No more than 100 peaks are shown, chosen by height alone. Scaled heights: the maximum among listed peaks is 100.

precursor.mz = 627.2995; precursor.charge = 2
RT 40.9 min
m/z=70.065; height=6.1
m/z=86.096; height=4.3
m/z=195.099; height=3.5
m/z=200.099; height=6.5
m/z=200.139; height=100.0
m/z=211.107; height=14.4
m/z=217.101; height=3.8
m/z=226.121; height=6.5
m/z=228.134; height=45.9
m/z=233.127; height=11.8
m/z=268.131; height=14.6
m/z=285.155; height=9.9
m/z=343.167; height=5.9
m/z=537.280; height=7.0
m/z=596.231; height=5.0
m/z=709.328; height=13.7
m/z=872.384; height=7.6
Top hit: NLGPYGDTFNR
Confidence: almost certain, 99%
Modifications: none
Elemental formula: C55H80N16O18
Calculated mass: 1252.5836 Da
Cleavages seen: 5 of 10
Source protein: Apolipoprotein A-IV (APOA4, M3W955)
Precursor neutral mass: 1252.584 Da
Annotation:
537.280	y4
709.328	y6
872.384	y7
228.134	b2
285.155	b3
211.107	b2-NH3
268.131	b3-NH3
200.139	a2
70.065	immonium P
86.096	immonium L/I

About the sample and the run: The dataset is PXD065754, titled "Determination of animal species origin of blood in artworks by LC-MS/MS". Recorded for this sample: extract: tryptic peptide digest. Proteolytic enzyme: trypsin. Measured on timsTOF HT.